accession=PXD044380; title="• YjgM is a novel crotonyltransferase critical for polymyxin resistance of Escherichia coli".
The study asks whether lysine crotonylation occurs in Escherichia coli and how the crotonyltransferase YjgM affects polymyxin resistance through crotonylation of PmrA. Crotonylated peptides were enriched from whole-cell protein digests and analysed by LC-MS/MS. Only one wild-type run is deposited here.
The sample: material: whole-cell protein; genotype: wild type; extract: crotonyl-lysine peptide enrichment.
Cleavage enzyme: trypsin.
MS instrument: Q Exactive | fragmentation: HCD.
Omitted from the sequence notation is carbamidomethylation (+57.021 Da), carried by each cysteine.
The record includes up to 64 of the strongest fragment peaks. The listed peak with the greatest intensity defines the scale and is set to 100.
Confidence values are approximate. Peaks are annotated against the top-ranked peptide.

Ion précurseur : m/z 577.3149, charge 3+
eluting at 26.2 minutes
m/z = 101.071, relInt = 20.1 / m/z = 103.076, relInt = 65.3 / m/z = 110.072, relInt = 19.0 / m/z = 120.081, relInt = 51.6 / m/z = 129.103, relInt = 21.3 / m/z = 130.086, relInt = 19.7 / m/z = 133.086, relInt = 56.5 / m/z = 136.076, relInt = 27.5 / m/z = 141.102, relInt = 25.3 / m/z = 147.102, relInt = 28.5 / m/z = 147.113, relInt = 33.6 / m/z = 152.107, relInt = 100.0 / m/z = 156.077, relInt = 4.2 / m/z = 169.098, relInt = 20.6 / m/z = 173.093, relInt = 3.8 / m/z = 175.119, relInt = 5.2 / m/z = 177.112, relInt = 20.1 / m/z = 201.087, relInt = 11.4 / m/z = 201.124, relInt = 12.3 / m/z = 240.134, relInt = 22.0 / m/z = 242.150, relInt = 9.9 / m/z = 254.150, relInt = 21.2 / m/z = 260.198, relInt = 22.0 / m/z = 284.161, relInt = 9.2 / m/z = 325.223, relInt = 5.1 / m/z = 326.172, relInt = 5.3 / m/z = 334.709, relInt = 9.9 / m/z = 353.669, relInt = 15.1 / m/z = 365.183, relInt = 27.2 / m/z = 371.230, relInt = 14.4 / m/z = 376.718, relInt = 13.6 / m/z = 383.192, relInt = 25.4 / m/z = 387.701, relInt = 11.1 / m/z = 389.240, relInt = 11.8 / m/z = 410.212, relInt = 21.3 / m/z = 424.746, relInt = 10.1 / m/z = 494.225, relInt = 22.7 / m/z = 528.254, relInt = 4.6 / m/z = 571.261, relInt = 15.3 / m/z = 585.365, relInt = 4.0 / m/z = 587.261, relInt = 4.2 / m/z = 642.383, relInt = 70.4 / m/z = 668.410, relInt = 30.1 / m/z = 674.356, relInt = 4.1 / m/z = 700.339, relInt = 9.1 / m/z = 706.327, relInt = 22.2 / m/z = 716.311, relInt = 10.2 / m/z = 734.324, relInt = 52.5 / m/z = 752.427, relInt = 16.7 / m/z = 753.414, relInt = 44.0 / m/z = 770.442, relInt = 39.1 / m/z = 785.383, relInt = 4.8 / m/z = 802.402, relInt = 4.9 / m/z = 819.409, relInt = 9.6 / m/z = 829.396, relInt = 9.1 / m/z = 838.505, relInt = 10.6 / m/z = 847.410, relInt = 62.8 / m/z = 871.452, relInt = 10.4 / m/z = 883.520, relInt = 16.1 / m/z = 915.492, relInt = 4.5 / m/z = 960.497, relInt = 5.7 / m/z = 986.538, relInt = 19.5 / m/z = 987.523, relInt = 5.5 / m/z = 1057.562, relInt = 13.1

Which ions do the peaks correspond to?
imm(Q) 101.07; imm(H) 110.07; imm(F) 120.08; y1-H2O 129.10; y1-NH3 130.09; imm(Y) 136.08; y1 147.11; int AT 173.09; int LQ 242.15; int GK[Crotonyl] 254.15; y2 260.20; int K[Crotonyl]E 326.17; int GK[Crotonyl]E-H2O 365.18; y3-H2O 371.23; y6-H2O++ 376.72; int GK[Crotonyl]E 383.19; y3 389.24; b6 571.26; y4 585.37; y5 642.38; a7 706.33; b7-H2O 716.31; b7 734.32; y6-H2O 752.43; y6-NH3 753.41; y6 770.44; b8-H2O 829.40; b8 847.41; y7 883.52; b9 960.50

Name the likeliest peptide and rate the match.
FATHGGYLLQGK[Crotonyl]ELK (99%)

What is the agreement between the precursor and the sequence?
The mass error is +1.7 ppm, as the calculated m/z is 577.3139.

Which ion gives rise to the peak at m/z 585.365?
Ion y4 is the peak at m/z 585.365: the last 4 residues (KELK), charge 1+.

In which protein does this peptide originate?
Bifunctional aldehyde-alcohol dehydrogenase AdhE (adhE, P0A9Q8), residues 266 to 280.